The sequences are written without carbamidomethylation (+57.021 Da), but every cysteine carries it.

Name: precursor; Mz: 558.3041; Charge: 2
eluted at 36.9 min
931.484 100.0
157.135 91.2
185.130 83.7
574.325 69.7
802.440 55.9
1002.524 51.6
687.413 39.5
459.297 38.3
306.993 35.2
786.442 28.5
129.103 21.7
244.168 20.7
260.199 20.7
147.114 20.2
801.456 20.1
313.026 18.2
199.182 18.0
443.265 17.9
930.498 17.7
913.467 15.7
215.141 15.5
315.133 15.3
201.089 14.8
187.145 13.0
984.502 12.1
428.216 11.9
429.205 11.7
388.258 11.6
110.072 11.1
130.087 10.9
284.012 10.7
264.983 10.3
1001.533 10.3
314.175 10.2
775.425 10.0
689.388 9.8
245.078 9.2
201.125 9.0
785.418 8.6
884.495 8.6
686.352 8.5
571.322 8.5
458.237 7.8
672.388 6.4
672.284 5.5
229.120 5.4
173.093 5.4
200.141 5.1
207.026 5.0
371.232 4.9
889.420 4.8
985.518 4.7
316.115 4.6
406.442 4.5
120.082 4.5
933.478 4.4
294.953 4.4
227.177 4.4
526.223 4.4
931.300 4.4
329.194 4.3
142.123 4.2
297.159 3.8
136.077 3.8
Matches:
#1 LAEN(+0.98)IDAQLK	very strong
PTMs: deamidation on N4
Molecular formula: C48H82N12O18
Intensity explained: 67%
Backbone bonds with an ion: 9 of 9
Protein: Nuclear pore glycoprotein p62 (NUP62, P37198)
Protein's organism: Homo sapiens
Order not shown by the fragments: none
Fragment matches:
147.114 y_1
260.199 y_2
388.258 y_3
459.297 y_4
574.325 y_5
687.413 y_6
802.440 y_7
931.484 y_8
1002.524 y_9
185.130 b_2
314.175 b_3
429.205 b_4
129.103 y_1-H2O
130.087 y_1-NH3
371.232 y_3-NH3
785.418 y_7-NH3
913.467 y_8-H2O
984.502 y_9-H2O
157.135 a_2
173.093 AE-CO internal
201.089 AE internal
201.125 N(+0.98)I-CO internal
229.120 N(+0.98)I internal
245.078 EN(+0.98) internal
315.133 DAQ internal
316.115 AEN(+0.98) internal
428.216 IDAQ internal

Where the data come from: Organism: Homo sapiens. Enzyme used for proteolysis: trypsin. Frag. method: HCD.